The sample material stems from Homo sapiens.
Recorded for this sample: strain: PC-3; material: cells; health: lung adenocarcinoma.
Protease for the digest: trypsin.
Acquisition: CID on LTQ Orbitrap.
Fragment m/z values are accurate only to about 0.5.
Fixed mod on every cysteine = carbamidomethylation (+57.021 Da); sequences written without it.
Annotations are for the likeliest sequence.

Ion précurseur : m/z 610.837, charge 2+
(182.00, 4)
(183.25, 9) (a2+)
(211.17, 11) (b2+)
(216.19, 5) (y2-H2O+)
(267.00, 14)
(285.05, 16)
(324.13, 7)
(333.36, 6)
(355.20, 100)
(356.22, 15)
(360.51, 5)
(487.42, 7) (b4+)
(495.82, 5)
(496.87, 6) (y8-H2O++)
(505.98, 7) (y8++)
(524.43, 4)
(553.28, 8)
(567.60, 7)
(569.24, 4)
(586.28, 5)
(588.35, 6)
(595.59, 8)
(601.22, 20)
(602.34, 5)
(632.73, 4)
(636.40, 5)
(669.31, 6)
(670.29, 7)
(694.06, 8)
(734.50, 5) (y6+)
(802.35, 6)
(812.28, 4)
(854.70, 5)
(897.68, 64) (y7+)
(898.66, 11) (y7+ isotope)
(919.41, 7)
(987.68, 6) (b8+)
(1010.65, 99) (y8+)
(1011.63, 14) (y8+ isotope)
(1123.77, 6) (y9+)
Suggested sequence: PILYSNWLSK 80%